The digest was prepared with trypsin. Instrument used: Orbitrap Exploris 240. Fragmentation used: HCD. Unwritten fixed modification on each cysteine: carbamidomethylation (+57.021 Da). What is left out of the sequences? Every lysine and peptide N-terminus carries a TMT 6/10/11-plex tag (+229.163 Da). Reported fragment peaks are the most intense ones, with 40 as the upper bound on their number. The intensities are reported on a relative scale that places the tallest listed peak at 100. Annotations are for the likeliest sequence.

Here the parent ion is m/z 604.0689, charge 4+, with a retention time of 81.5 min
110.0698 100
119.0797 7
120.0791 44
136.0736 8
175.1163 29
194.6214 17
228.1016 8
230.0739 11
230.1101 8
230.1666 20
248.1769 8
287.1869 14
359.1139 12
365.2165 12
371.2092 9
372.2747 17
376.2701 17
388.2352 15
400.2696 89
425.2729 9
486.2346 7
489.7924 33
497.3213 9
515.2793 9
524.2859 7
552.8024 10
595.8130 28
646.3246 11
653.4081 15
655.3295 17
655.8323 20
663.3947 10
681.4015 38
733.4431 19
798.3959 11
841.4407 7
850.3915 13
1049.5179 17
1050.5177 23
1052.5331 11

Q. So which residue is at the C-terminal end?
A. Arginine, R.

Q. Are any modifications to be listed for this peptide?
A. No, none.

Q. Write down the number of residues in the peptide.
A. Its length is 19 residues.

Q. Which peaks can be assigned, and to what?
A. 175.1163: y1 | 388.2352: y3 | 194.6214: y3^2 | 365.2165: y6^2 | 552.8024: y9^2 | 798.3959: y13^2 | 287.1869: b1 | 400.2696: b2 | 497.3213: b3 | 681.4015: b5 | 524.2859: b8^2 | 655.3295: b10^2 | 371.2092: y3-17 | 486.2346: y4-17 | 841.4407: y7-17 | 663.3947: b5-18 | 515.2793: b8-18^2 | 646.3246: b10-18^2 | 372.2747: a2 | 653.4081: a5 | 230.1101: int TQ | 110.0698: Imm-H | 120.0791: Imm-F | 230.1666: whole tag | 655.8323: b10^2 M+1

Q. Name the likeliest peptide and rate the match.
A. GLPPSHTQFDFVELLDGRR, 99%

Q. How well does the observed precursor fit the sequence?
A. The error is -11.9 ppm, given a calculated m/z of 604.0761.